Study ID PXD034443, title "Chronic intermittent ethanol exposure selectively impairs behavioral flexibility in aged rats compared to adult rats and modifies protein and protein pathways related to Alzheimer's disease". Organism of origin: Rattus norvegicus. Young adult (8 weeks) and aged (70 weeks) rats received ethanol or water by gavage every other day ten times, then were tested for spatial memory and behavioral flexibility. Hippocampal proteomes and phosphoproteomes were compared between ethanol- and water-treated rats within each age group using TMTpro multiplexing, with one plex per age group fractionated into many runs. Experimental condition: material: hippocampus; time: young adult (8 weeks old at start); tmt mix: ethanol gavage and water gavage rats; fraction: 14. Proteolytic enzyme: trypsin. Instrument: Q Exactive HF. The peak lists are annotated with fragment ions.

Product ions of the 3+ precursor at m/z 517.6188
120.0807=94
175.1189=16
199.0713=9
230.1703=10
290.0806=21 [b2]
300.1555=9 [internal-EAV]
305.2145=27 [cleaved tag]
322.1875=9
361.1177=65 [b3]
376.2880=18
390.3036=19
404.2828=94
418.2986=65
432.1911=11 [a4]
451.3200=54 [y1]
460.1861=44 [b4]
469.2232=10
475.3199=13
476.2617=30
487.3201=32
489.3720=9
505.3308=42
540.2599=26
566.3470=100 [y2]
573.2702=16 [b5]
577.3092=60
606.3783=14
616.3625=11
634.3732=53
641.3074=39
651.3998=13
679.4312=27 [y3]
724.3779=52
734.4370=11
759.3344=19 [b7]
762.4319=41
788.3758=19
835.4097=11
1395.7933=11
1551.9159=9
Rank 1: C[+57.0215]EAVIADILDK[+304.2071]
Confidence: 99%
Modifications: carbamidomethylation on C1 and a TMTpro tag on K11 | Molecular formula: C61[13C]7H116N14[15N]2O22S | Cleavages seen: 8 of 10 | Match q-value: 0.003 | Species: Rattus norvegicus | Order not shown by the fragments: C1-E2, A6-D7